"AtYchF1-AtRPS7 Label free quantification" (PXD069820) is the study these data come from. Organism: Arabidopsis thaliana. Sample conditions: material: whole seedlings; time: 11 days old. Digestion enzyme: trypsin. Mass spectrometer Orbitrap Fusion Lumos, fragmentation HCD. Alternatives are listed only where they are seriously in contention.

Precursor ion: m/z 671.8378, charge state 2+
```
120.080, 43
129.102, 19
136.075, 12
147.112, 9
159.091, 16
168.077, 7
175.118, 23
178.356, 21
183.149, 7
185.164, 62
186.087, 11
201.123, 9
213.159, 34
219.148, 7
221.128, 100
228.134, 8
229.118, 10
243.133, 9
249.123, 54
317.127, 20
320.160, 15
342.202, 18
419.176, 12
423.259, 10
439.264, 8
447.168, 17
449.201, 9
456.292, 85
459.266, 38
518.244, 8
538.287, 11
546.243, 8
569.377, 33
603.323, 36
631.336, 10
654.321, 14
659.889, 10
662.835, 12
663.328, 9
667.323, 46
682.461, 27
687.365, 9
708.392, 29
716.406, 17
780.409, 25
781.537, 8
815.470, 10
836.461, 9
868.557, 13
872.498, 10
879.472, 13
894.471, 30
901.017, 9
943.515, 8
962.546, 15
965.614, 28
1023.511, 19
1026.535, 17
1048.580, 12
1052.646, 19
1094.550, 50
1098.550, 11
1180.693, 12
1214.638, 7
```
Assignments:
120.08,imm(F)
129.10,y1-H2O
136.08,imm(Y)
147.11,y1
159.09,imm(W)
221.13,a2
249.12,b2
320.16,b3
423.26,y3
449.20,b4
538.29,y4
662.84,prec-H2O++
663.33,prec-NH3++
708.39,y6
894.47,y7
1023.51,y8
1094.55,y9
Proposed sequence: TFAEWGIDYLK, 99%
Calculated mass: 1341.6605 Da
Precursor error: +0.4 ppm
Share of listed intensity explained: 35%
Probably mixed in: LVELLQHQSPSVLIPALR (3+), giving y1 175.12, b2 213.16, b3 342.20, y4 456.29, y5 569.38, y6 682.46, y8 868.56, y9 965.61, b9 1048.58, y10 1052.65